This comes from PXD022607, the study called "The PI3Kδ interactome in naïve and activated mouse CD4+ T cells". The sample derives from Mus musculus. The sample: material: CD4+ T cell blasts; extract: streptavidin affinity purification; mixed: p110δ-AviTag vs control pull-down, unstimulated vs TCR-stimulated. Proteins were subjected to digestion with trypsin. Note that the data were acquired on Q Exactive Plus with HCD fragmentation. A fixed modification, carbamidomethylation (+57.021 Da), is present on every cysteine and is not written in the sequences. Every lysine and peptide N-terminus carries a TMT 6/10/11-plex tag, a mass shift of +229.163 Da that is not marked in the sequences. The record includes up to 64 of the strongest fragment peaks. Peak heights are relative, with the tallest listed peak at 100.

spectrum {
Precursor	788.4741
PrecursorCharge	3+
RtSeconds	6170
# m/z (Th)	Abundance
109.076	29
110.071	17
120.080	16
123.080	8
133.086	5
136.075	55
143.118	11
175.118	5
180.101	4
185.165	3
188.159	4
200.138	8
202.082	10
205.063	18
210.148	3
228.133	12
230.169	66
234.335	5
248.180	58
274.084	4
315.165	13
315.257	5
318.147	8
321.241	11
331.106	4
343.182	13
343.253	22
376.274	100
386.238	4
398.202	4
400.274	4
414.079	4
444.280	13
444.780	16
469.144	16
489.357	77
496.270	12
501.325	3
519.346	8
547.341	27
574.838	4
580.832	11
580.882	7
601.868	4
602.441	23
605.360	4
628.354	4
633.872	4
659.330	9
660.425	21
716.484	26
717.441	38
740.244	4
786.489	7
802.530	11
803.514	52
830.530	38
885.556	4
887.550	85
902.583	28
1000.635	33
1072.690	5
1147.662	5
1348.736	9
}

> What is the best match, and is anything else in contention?
* IGFLGLGLM[Oxidation]GSGIVSNLLK	99%

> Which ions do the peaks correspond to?
y1: 376.274
y2: 489.357
y3: 602.441
y4: 716.484
y5: 803.514
y6: 902.583
y8: 1072.690
b1: 343.253
b2: 400.274
b3: 547.341
b4: 660.425
b5: 717.441
b6: 830.530
b7: 887.550
b8: 1000.635
b9: 1147.662
b12: 1348.736
y5-NH3: 786.489
y6-NH3: 885.556
a1: 315.257
a3: 519.346
a6: 802.530
int. NL-CO: 200.138
int. SN: 202.082
int. M[Oxidation]G: 205.063
int. NL: 228.133
int. SNL: 315.165
int. GLM[Oxidation]: 318.147
F immonium: 120.080
tag ion: 230.169

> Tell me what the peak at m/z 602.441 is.
The ion at m/z 602.441 is y3, corresponding to the last 3 residues (LLK), charge 1+.

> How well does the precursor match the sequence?
Theoretical m/z = 788.4761, thus error = -2.5 ppm.

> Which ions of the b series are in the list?
b1, b2, b3, b4, b5, b6, b7, b8, b9 and b12.

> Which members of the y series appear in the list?
y1, y2, y3, y4, y5, y6 and y8.